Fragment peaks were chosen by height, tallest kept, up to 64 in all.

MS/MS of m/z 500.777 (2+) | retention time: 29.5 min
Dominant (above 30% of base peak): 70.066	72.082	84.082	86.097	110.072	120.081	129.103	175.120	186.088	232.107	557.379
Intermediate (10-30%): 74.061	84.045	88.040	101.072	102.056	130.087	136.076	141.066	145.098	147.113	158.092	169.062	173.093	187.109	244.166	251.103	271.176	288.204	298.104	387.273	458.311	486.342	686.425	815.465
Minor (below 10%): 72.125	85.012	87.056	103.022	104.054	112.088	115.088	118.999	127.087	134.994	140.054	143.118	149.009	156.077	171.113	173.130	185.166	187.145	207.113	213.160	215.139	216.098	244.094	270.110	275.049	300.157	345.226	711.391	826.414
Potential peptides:
1) ANEEAVVLR (almost certain, 99%)
PTMs: none
Backbone bonds with an ion: 7 of 8
Order not fixed by the main ion series: A1-N2
Explained peaks: [(72.082, "imm. V"), (84.045, "imm. E-H2O"), (86.097, "imm. L/I"), (87.056, "imm. N"), (102.056, "imm. E"), (112.088, "imm. R-NH3"), (158.092, "a2"), (169.062, "b2-NH3"), (175.120, "y1"), (186.088, "b2"), (271.176, "y2-NH3"), (288.204, "y2"), (298.104, "b3-NH3"), (300.157, "int EAV"), (387.273, "y3"), (486.342, "y4"), (557.379, "y5"), (686.425, "y6"), (815.465, "y7")]

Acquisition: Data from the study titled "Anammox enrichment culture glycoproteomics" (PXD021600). Species in the dataset: Candidatus Kuenenia stuttgartensis and Candidatus Brocadia sapporoensis. Digestion was done with trypsin. Instrument used: Q Exactive. Fragmentation used: HCD.